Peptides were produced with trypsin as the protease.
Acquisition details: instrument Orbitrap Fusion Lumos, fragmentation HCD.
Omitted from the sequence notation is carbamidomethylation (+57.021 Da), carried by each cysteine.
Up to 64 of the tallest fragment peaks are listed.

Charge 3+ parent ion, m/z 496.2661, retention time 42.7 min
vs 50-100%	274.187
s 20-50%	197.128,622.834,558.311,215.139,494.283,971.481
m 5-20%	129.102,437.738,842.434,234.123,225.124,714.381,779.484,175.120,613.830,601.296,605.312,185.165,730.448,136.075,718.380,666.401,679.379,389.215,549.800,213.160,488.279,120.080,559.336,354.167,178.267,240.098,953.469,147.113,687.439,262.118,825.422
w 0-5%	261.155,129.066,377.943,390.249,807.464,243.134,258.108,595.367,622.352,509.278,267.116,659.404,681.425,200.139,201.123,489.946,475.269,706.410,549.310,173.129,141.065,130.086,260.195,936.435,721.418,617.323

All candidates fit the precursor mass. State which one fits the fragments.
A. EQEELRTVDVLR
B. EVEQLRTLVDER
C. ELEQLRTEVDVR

C - ELEQLRTEVDVR.

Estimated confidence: 99%
Ion assignments: {"y1+": 175.120, "y2+": 274.187, "y3+": 389.215, "y4+": 488.279, "y5+": 617.323, "y6+": 718.380, "y7++": 437.738, "y8++": 494.283, "y9++": 558.311, "y10++": 622.834, "y11++": 679.379, "b2+": 243.134, "b9++": 549.800, "y9-H2O++": 549.310, "y10-H2O++": 613.830, "b2-H2O+": 225.124, "b3-H2O+": 354.167, "a2+": 215.139, "internal-EQ-H2O": 240.098, "internal-EQ": 258.108}